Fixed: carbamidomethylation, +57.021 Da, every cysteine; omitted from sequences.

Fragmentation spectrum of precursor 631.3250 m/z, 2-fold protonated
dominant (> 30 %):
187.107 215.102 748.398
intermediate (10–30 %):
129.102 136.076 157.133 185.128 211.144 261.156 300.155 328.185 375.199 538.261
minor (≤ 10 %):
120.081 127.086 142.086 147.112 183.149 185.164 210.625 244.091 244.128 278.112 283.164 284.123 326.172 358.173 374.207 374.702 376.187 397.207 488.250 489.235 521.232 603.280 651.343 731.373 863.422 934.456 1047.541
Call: DVLADPLYNNK
Match probability: 99%
PTMs: none
Theoretical neutral mass: 1260.6350 Da
Share of listed intensity explained: 93%
Cleavages seen: 9 of 10
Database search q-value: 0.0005
Ion assignments:
147.112 → y1
261.156 → y2
375.199 → y3
538.261 → y4
651.343 → y5
326.172 → y5 2+
748.398 → y6
374.702 → y6 2+
863.422 → y7
934.456 → y8
1047.541 → y9
215.102 → b2
328.185 → b3
129.102 → y1-H2O
244.128 → y2-NH3
358.173 → y3-NH3
521.232 → y4-NH3
731.373 → y6-NH3
187.107 → a2
157.133 → int(LA-CO)
183.149 → int(PL-CO)
185.128 → int(LA)
211.144 → int(PL)
278.112 → int(YN)
284.123 → int(ADP)
300.155 → int(LAD)
374.207 → int(PLY)
397.207 → int(LADP)
488.250 → int(PLYN)
489.235 → int(DPLY)
136.076 → immonium Y

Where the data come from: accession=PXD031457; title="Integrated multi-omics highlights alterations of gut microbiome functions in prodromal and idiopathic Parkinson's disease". Conditions of this sample: organism: human gut metagenome; material: feces; clinical group: idiopathic REM sleep behaviour disorder. Enzyme: trypsin. Analysis was carried out on Q Exactive HF.